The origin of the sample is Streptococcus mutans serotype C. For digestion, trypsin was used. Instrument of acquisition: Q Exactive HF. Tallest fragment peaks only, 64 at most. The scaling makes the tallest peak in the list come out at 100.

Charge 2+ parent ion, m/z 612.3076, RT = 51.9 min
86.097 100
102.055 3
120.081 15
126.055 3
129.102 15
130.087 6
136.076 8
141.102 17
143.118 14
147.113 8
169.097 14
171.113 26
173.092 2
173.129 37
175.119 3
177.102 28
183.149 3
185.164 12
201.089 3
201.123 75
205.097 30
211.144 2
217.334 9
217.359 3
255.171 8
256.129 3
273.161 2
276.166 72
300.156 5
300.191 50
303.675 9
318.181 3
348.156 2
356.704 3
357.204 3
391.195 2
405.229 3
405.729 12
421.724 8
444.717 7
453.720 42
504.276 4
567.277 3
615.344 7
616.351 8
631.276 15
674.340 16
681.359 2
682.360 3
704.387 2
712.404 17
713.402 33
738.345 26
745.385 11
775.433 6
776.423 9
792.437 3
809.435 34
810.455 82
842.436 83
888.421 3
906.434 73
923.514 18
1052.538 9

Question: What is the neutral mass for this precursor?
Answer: In daltons, 1222.601, from (m/z − 1.00728) × 2.

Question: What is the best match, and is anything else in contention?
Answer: GFIPASM[+15.9949]IDTR
Est. probability: 0.99

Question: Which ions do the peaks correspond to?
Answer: 86.10 imm(L/I), 842.44 y8-64, 906.43 y8, 276.17 y2, 453.72 y8^2, 205.10 b2, 177.10 a2, 738.35 y6, 120.08 imm(F), 631.28 internal PASM[+15.9949]ID, 745.39 y7-64, 421.72 y8-64^2, 444.72 y8-18^2, 504.28 y4, 175.12 y1, 256.13 internal PAS, 318.18 b3, 888.42 y8-18, 391.20 y3, 348.16 internal SM[+15.9949]I